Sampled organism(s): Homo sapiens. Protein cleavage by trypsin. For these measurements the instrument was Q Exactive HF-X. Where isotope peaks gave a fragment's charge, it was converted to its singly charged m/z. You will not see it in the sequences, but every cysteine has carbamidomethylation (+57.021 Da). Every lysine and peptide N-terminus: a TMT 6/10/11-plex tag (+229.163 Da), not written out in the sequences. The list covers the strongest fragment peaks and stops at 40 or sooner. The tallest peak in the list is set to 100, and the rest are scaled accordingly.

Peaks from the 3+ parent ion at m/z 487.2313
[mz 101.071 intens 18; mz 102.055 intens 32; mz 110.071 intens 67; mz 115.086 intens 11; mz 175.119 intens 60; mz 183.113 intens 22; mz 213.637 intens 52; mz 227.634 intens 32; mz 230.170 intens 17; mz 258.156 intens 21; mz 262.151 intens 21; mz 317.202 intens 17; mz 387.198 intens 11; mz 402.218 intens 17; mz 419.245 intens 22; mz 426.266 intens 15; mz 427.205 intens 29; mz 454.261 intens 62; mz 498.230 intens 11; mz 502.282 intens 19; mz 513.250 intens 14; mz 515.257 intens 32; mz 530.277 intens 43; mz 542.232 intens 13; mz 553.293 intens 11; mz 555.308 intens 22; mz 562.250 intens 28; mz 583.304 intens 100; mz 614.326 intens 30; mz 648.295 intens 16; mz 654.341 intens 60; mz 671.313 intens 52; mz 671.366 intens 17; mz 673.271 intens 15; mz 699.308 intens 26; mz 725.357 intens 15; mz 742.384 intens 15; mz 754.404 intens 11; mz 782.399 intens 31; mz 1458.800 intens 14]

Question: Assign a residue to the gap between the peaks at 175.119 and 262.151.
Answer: With a residue mass of 87.032, serine (S) matches the gap of 87.032.

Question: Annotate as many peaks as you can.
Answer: 175.119 is y1 +R | 262.151 is y2 +S | 648.295 is y5 +EQE | 562.250 is b3 +GCD | 699.308 is b4 +H | 498.230 is y8-H2O++ | 671.313 is a4 | 101.071 is immonium Q | 102.055 is immonium E | 110.071 is immonium H | 230.170 is whole tag

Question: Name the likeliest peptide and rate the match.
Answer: GCDHLEQESR (prob. 98%)

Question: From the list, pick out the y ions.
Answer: y1, y2 and y5.

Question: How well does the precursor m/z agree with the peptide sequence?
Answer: Error -0.2 ppm vs. calculated m/z 487.2314.